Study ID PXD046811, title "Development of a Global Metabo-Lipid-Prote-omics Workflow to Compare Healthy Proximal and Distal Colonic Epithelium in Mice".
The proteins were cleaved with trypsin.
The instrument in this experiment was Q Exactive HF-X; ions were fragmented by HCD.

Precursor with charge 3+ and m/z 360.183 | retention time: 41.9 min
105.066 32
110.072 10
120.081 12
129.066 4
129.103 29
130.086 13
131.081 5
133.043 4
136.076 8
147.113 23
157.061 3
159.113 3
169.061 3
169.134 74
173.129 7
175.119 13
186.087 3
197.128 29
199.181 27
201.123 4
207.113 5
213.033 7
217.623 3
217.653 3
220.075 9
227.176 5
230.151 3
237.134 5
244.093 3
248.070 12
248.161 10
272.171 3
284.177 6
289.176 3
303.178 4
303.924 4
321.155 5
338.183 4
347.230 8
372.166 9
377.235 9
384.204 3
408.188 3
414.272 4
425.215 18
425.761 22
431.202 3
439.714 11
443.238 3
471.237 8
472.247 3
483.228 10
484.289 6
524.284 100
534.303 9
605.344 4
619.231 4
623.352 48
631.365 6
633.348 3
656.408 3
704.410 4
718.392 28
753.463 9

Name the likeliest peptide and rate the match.
ISC[+57.0215]SFHVTK
P(correct): 99%

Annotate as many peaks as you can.
129.103  y1-H2O
718.392  y6
147.113  y1
130.086  y1-NH3
120.081  imm(F)
439.714  y7(2+)
483.228  y8(2+)
248.161  y2
110.072  imm(H)
372.166  int SFH
347.230  y3
471.237  int SFHV
173.129  a2
484.289  y4
133.043  imm(C(cam))
201.123  b2
338.183  int HVT
384.204  int FHV
431.202  y7-NH3(2+)
230.151  y2-H2O

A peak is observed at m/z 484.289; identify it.
That peak, m/z 484.289, is y4: the last 4 residues (HVTK), charge 1+.

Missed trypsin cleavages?
Missed sites: 0.

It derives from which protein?
Oxidoreductase NAD-binding domain-containing protein 1 (Oxnad1, Q8VE38), residues 238 to 246.

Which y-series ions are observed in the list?
y1, y2, y3, y4, y6, y7 and y8.